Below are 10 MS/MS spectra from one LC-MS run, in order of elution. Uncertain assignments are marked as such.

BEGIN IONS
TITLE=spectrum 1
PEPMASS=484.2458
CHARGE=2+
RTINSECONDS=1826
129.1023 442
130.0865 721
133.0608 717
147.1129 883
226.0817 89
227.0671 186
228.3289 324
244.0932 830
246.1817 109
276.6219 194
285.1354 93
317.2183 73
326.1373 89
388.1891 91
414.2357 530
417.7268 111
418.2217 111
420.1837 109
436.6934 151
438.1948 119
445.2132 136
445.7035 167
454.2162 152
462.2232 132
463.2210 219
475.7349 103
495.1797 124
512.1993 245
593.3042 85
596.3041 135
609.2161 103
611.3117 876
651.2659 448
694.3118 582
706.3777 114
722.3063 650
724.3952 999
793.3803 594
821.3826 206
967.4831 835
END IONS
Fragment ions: none made
Interpretation: unidentified

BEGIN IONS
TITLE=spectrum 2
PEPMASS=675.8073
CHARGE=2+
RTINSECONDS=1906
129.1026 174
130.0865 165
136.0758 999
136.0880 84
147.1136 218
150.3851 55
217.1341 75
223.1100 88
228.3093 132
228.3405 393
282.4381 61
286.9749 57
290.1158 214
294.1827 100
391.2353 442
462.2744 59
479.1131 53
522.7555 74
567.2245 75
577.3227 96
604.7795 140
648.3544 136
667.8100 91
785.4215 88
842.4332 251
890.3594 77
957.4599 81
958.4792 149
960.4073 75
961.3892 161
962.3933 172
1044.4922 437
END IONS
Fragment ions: 147.1136 -> y1 +K, 294.1827 -> y2 +F, 391.2353 -> y3 +P, 462.2744 -> y4 +A, 129.1026 -> y1-H2O, 130.0865 -> y1-NH3, 290.1158 -> b3-H2O, 136.0758 -> imm(Y)
Interpretation: GSYSDGHANAPFK (0.90)
Elemental formula: C59H83N17O20
Source protein: Tfp pilus assembly protein PilX (NCTC10529_01296, A0AAX2J3V8)
Organism: Kingella kingae

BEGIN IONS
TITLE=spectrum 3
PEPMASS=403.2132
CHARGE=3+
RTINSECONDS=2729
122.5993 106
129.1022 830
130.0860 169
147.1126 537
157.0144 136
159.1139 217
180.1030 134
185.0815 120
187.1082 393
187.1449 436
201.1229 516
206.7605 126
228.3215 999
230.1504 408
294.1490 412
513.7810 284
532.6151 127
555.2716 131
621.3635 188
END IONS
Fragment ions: none made
Interpretation: no reliable match

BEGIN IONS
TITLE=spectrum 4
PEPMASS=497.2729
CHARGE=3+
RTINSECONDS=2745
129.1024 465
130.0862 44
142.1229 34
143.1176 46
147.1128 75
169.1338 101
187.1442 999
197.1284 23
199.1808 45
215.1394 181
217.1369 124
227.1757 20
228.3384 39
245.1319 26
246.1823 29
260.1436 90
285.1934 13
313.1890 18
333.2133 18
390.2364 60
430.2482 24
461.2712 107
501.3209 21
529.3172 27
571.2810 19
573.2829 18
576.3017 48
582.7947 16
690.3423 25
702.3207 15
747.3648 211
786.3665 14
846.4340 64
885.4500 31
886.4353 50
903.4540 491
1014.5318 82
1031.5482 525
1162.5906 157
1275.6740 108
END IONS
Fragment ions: 147.1128 -> y1 +K, 246.1823 -> y2 +V, 333.2133 -> y3 +S, 390.2364 -> y4 +G, 461.2712 -> y5 +A, 576.3017 -> y6 +D, 690.3423 -> y7 +N, 747.3648 -> y8 +G, 846.4340 -> y9 +V, 903.4540 -> y10 +G, 1031.5482 -> y11 +K, 1162.5906 -> y12 +M, 1275.6740 -> y13 +I, 215.1394 -> b2 +TL, 129.1024 -> y1-H2O, 130.0862 -> y1-NH3, 885.4500 -> y10-H2O, 886.4353 -> y10-NH3, 1014.5318 -> y11-NH3, 573.2829 -> y12-NH3^2, 197.1284 -> b2-H2O, 187.1442 -> a2, 199.1808 -> int LI-CO, 217.1369 -> int IM-CO, 227.1757 -> int LI, 245.1319 -> int IM, 260.1436 -> int MK, 285.1934 -> int KGV, 430.2482 -> int IMKG
Interpretation: TLIMKGVGNDAGSVK (0.99)
Elemental formula: C63H112N18O21S
Source protein: PilA1 (pilA1, B6SE73)
Organism: Kingella kingae

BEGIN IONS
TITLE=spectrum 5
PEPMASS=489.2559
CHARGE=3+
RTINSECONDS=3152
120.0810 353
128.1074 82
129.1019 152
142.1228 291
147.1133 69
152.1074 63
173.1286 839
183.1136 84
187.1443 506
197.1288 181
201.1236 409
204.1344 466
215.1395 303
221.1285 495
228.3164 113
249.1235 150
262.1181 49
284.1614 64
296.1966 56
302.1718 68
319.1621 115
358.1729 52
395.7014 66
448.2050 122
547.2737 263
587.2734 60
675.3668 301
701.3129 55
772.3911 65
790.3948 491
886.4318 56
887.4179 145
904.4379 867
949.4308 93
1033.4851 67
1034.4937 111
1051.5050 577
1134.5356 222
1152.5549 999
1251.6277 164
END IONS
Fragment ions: 147.1133 -> y1 +K, 1051.5050 -> y9, 1251.6277 -> y11 +TV, 215.1395 -> b2 +TI, 129.1019 -> y1-H2O, 1033.4851 -> y9-H2O, 1034.4937 -> y9-NH3, 197.1288 -> b2-H2O, 187.1443 -> a2, 120.0810 -> imm(F)
Interpretation: TITVEFLDTQGNK (0.90)
Elemental formula: C64H104N16O23
Source protein: Peptide deformylase (def1, A0AAX2J4I1)
Organism: Kingella kingae
Another precursor seems to contribute: ITVTFNNKVEDGK, charge 3, m/z 488.93; its peaks: 204.1344 -> y2, 319.1621 -> y3, 448.2050 -> y4, 547.2737 -> y5, 675.3668 -> y6

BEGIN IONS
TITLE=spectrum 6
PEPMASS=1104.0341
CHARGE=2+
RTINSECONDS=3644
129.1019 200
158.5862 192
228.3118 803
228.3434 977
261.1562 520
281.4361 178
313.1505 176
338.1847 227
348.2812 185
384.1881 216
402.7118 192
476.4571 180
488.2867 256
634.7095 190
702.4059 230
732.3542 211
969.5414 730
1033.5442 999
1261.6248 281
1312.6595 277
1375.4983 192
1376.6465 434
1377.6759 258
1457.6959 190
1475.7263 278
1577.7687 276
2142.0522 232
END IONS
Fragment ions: 261.1562 -> y2 +NK, 488.2867 -> y4 +NI, 702.4059 -> y6 +TL, 1033.5442 -> y9 +PM(ox)S, 1261.6248 -> y12 +GGN, 1376.6465 -> y13 +D, 1475.7263 -> y14 +V, 732.3542 -> b8, 129.1019 -> y1-H2O, 969.5414 -> y9-CH4SO, 1312.6595 -> y13-CH4SO, 1457.6959 -> y14-H2O, 384.1881 -> b5-H2O
Interpretation: GSTGVTQTVDGGNPM(ox)STLNINK (0.90)
Elemental formula: C89H151N27O36S
Source protein: Tfp pilus assembly protein PilW (NCTC10529_01295, A0AAX2J5G7)
Organism: Kingella kingae

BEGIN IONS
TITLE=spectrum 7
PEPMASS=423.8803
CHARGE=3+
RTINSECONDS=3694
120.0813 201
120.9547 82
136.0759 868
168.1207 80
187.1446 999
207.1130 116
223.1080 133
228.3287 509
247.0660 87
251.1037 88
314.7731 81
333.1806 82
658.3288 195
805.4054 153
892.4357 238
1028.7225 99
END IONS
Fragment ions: 658.3288 -> y5, 805.4054 -> y6 +F, 892.4357 -> y7 +S, 187.1446 -> a2, 223.1080 -> int YS-CO, 251.1037 -> int YS, 120.0813 -> imm(F), 136.0759 -> imm(Y)
Interpretation: TLYSFTHSWK (0.90)
Elemental formula: C61H84N14O16
Source protein: Uncharacterized protein, YkwD family (NCTC10529_02061, A0AAX2J747)
Organism: Kingella kingae

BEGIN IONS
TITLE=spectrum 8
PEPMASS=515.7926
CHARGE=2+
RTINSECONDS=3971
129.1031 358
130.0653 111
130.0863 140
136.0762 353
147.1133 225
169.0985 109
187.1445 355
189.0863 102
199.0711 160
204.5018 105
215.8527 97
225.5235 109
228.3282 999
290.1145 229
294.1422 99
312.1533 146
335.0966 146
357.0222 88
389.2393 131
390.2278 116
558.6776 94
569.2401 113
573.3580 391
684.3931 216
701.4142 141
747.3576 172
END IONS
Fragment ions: 147.1133 -> y1 +K, 389.2393 -> y3 +LE, 573.3580 -> y5 +AI, 701.4142 -> y6 +Q, 129.1031 -> y1-H2O, 130.0863 -> y1-NH3, 684.3931 -> y6-NH3, 199.0711 -> b2-H2O, 312.1533 -> b3-H2O, 189.0863 -> a2
Interpretation: ESIQAILEK (0.95)
Elemental formula: C45H79N11O16
Source protein: D-methionine-binding lipoprotein metQ (metQ, A0AAX2J3B4)
Organism: Kingella kingae

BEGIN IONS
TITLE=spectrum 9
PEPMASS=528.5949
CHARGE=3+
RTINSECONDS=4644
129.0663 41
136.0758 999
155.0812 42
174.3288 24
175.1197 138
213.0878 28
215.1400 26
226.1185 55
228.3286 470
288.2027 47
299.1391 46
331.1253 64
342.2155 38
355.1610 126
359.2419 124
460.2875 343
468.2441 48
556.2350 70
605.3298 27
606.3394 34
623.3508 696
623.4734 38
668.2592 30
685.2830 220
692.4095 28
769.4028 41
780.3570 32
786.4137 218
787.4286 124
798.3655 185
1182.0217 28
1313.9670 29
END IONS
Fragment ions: 175.1197 -> y1 +R, 288.2027 -> y2 +L, 359.2419 -> y3 +A, 460.2875 -> y4 +T, 623.3508 -> y5 +Y, 786.4137 -> y6 +Y, 331.1253 -> b3 +TND, 556.2350 -> b6 +PGA, 685.2830 -> b7 +E, 798.3655 -> b8 +L, 342.2155 -> y3-NH3, 668.2592 -> b7-NH3, 780.3570 -> b8-H2O, 129.0663 -> int GA, 155.0812 -> int PG, 213.0878 -> int DP, 226.1185 -> int PGA, 355.1610 -> int PGAE, 468.2441 -> int PGAEL, 136.0758 -> imm(Y)
Interpretation: TNDPGAELYYTALR (0.99)
Elemental formula: C70H106N18O24

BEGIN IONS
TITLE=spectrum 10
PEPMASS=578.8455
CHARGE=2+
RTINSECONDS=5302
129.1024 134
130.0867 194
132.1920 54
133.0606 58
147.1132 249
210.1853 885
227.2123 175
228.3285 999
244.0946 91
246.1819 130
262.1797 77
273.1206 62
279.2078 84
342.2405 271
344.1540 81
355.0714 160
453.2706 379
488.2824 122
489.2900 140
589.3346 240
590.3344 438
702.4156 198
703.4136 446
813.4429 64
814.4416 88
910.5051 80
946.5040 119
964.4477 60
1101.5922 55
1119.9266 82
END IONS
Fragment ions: none made
Interpretation: unknown

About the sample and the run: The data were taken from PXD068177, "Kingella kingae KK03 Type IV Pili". The biological material was derived from Kingella kingae PYKK081. Pili sheared from plate-grown bacteria, ultracentrifuged and ammonium sulfate precipitated; PreOmics iST in-solution LysC/trypsin digestion; nano UPLC on Orbitrap Exploris 480, data-dependent acquisition; MaxQuant search. The sample: strain: KK03; genotype: wild type; material: purified type IV pili; medium: chocolate agar. Proteins were cut into peptides with trypsin. Spectra from Orbitrap Exploris 480.